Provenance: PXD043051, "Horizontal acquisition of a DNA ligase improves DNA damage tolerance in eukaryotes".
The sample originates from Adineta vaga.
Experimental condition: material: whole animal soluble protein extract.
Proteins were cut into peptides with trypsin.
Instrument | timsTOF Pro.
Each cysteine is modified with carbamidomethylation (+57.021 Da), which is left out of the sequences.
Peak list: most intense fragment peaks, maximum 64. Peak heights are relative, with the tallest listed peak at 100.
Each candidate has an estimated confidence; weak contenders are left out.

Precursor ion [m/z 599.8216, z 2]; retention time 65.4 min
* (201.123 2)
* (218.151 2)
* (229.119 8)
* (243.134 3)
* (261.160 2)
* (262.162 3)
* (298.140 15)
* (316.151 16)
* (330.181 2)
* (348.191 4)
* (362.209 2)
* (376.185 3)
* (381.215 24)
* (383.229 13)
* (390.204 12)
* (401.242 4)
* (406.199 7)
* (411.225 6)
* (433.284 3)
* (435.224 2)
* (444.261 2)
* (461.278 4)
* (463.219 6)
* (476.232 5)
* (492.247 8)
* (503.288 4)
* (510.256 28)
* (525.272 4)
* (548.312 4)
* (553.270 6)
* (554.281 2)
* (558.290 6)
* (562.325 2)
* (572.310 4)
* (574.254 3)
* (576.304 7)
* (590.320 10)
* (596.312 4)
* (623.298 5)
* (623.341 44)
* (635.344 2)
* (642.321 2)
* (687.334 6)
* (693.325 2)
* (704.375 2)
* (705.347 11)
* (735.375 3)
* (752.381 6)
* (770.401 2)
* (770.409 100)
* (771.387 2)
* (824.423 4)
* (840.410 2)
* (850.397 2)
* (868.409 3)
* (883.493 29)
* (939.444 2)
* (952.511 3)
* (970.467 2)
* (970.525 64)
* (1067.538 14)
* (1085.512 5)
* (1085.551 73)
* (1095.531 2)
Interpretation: IDSLFLEYAK [very high]
PTMs: none
Calculated mass: 1197.6281 Da
Precursor mass error: +0.4 ppm
Share of listed intensity explained: 79%
Neutral mass: 1197.629 Da
Order not fixed by the main ion series: A9-K10
Ions assigned: a2 (201.123) | y2 (218.151) | b2 (229.119) | int(LE) (243.134) | int(LF) (261.160) | b3-H2O (298.140) | b3 (316.151) | int(SLF-H2O) (330.181) | int(SLF) (348.191) | y3 (381.215) | int(FLE) (390.204) | int(LEY) (406.199) | b4-H2O (411.225) | int(SLFL) (461.278) | int(DSLF) (463.219) | y4-H2O (492.247) | int(LFLE) (503.288) | y4 (510.256) | a5 (548.312) | int(FLEY) (553.270) | b5-H2O (558.290) | b5 (576.304) | y5 (623.341) | y6 (770.409) | y7 (883.493) | y8-H2O (952.511) | y8 (970.525) | y9-H2O (1067.538) | y9 (1085.551)